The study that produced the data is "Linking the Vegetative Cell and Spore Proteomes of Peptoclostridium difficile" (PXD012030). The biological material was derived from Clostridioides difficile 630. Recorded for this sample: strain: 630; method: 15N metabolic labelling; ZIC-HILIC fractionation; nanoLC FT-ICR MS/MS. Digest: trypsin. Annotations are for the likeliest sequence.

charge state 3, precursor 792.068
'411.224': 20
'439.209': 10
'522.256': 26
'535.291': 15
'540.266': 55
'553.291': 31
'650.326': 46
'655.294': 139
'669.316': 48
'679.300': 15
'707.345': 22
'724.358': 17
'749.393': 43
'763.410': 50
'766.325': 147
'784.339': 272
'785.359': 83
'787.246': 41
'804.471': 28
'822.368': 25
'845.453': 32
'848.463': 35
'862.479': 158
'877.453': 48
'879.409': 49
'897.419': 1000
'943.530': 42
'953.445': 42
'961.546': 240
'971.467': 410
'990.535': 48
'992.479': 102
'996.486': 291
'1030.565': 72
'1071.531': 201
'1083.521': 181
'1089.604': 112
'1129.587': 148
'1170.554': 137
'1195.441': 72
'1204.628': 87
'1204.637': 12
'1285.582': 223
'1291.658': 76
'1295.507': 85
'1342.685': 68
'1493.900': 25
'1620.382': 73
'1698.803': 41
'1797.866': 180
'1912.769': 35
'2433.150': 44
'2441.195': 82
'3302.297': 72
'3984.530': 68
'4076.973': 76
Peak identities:
* 411.224 = y(3)
* 522.256 = y(4)-H2O
* 540.266 = y(4)
* 655.294 = y(5)
* 766.325 = y(6)-H2O
* 784.339 = y(6)
* 845.453 = b(8)-NH3
* 862.479 = b(8)
* 879.409 = y(7)-H2O
* 897.419 = y(7)
* 943.530 = b(9)-H2O
* 961.546 = b(9)
* 996.486 = y(8)
* 1083.521 = y(9)
* 1089.604 = b(10)
* 1170.554 = y(10)
* 1204.628 = b(11)
* 1285.582 = y(11)
* 1291.658 = b(12)
Peptide: VLGLHLNDVQDSSVIEDEYTK
Confidence in the match: 0.99
PTMs: none; Formula: C103H164N26O38; Calculated monoisotopic mass: 2373.1700 Da; Backbone bonds with an ion: 11 of 20; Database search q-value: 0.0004; Protein's organism: Clostridioides difficile; Measured neutral mass: 2373.182 Da